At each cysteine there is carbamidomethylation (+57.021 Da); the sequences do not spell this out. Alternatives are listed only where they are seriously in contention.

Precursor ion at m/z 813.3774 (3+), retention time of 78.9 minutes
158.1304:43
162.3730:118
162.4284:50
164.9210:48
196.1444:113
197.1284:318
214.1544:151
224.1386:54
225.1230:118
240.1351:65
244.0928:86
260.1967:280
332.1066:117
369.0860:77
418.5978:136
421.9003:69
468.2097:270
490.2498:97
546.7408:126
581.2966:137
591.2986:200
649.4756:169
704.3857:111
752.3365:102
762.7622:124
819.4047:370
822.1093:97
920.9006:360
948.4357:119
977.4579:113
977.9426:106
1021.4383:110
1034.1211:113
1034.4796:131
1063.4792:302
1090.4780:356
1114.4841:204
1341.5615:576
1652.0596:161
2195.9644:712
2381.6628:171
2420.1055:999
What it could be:
  QLENLDQQKYDDEDITDDIK, 99%
PTMs: none
Calculated monoisotopic mass: 2437.1133 Da
Intensity explained: 48%
Bonds covered: 11 of 19
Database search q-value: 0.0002
Residues whose order the peaks leave open: Q1-E3, D6-K9, Y10-D11, I19-K20
Ions assigned: {"a2": 214.15, "b2-H2O": 224.14, "b2-NH3": 225.12, "internal EN": 244.09, "y2": 260.20, "internal TDD": 332.11, "b4-NH3": 468.21, "y4": 490.25, "b5-NH3": 581.30, "y5": 591.30, "y6": 704.39, "y7": 819.40, "y15^2": 920.90, "y8": 948.44, "y16^2": 977.46, "y17^2": 1034.48, "y9": 1063.48, "y18-NH3^2": 1090.48, "y11": 1341.56}

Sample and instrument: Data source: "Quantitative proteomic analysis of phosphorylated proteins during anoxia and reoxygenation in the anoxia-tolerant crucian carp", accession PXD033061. The specimen is from Carassius carassius. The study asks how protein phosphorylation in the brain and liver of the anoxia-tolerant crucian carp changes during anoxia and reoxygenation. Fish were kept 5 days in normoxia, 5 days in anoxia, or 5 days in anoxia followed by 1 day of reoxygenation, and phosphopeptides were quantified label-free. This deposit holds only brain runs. Sample details: material: brain; extract: phosphopeptides (TiO2 enrichment). Protease used: trypsin. Source instrument: Q Exactive.